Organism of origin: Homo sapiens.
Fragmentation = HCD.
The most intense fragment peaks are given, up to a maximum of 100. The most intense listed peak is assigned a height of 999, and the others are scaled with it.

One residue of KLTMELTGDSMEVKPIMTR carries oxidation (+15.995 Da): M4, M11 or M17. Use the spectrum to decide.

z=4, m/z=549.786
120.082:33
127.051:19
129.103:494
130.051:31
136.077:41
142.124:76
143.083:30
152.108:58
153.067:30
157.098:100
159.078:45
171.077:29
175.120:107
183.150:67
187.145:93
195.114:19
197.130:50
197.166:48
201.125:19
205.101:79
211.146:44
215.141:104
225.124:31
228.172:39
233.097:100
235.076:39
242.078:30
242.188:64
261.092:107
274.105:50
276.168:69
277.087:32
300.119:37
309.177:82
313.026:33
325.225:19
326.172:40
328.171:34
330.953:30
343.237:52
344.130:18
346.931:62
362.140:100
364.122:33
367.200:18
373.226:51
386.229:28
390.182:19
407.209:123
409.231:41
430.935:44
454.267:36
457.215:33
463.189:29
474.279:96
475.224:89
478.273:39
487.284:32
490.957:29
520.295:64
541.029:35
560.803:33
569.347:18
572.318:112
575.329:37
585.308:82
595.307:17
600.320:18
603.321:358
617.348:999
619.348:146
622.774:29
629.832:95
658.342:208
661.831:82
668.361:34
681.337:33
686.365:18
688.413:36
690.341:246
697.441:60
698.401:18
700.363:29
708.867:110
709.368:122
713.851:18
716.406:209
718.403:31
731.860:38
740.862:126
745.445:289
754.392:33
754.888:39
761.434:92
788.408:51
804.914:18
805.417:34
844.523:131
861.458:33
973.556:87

Site = M11; peptide = KLTMELTGDSM(ox)EVKPIMTR. y3 at 407.209, y5 at 617.348 and y6 at 745.445 will fit M11 but will not fit M17. b5 at 603.321, y12++ at 690.341 and b6 at 716.406 can be explained by M11 but not by M4.

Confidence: 99%
Labelled peaks: 159.078 is internal TG, 175.120 is y1, 183.150 is internal PI-CO, 187.145 is internal LT-CO, 197.130 is internal LT-H2O, 205.101 is internal TM-CO, 211.146 is internal PI, 215.141 is internal LT, 228.172 is internal VK, 233.097 is internal TM, 235.076 is internal SM(ox), 242.188 is b2, 261.092 is internal ME, 274.105 is internal TGD, 276.168 is y2, 277.087 is internal M(ox)E, 309.177 is y5++, 325.225 is b3-H2O, 343.237 is b3, 344.130 is internal TME-H2O, 362.140 is internal TME, 364.122 is internal SM(ox)E, 373.226 is y6++, 390.182 is y3-NH3, 407.209 is y3, 409.231 is b7++, 454.267 is internal EVKP, 463.189 is internal SM(ox)EV, 474.279 is b4, 475.224 is internal LTME, 478.273 is y8-H2O++, 487.284 is y8++, 520.295 is y4, 560.803 is y9++, 575.329 is a5, 585.308 is b5-H2O, 595.307 is y10-H2O++, 600.320 is y5-NH3, 603.321 is b5, 617.348 is y5, 629.832 is y11-CH4SO++, 658.342 is y12-CH4SO++, 661.831 is y11++, 681.337 is y12-H2O++, 688.413 is a6, 690.341 is y12++, 698.401 is b6-H2O, 708.867 is y13-CH4SO++, 709.368 is y13-CH4SO++ M+1, 716.406 is b6, 731.860 is y13-H2O++, 740.862 is y13++, 745.445 is y6, 788.408 is y14-H2O++, 973.556 is y8